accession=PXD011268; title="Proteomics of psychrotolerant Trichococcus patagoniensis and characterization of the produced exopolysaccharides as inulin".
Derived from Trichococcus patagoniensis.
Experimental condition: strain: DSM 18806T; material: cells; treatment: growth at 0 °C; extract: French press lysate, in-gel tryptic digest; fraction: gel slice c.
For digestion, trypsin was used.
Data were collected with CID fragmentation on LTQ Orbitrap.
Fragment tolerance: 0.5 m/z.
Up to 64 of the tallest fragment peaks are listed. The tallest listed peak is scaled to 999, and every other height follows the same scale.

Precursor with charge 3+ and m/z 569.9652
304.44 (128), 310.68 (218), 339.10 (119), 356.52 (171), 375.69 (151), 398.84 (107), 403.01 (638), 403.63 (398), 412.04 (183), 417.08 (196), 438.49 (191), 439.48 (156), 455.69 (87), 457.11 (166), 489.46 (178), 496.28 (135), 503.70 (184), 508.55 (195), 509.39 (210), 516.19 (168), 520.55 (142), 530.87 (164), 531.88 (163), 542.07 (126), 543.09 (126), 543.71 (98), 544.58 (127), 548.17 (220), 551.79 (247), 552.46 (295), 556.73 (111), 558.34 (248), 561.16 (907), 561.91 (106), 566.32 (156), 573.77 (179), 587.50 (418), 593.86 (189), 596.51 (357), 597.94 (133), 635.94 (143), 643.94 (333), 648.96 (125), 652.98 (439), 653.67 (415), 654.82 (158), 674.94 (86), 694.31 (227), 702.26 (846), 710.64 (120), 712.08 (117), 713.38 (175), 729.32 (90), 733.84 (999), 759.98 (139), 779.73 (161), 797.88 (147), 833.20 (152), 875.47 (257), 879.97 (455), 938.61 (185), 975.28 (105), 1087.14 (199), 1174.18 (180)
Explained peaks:
403.01  y3
516.19  y4
587.50  y5
702.26  y6
417.08  y7 2+
556.73  y9 2+
733.84  y12 2+
797.88  y13 2+
875.47  b7
438.49  b7 2+
503.70  b8 2+
561.16  b9 2+
596.51  b10 2+
653.67  b11 2+
339.10  b3-NH3
552.46  b9-H2O 2+
Leading candidate: LQNKLDYMDALVER 99%
PTMs: none
Molecular formula: C74H122N20O24S
Mass error: +4.5 ppm
Share of listed intensity explained: 42%
Bonds covered: 8 of 13
Taxon: Trichococcus patagoniensis